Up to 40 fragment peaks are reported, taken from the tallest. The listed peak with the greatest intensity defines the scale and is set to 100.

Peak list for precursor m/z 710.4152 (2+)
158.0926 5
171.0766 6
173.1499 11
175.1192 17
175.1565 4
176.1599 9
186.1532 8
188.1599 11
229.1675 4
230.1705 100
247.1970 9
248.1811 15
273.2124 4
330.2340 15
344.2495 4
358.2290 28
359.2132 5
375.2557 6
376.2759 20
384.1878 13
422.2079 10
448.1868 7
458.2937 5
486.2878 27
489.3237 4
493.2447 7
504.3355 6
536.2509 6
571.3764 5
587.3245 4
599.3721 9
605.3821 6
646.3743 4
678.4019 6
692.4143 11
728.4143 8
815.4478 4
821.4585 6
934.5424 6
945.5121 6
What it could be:
#1 [+229.1629]-QQIESTQK[+229.1629] (99%)
Elemental formula: C55[13C]8H108N14[15N]2O20; Calculated monoisotopic mass: 1418.8135 Da; Precursor mass error: +1.7 ppm; Backbone bonds with an ion: 7 of 7; Precursor neutral mass: 1418.816 Da; Residues whose order the peaks leave open: none
Annotated peaks:
  376.28 y1
  504.34 y2
  605.38 y3
  692.41 y4
  821.46 y5
  934.54 y6
  358.23 b1
  486.29 b2
  599.37 b3
  728.41 b4
  815.45 b5
  330.23 a1
  458.29 a2
  571.38 a3
  230.17 whole tag

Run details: The sample material stems from Emiliania huxleyi. Proteolytic enzyme: trypsin. The instrument in this experiment was Q Exactive HF; ions were fragmented by HCD.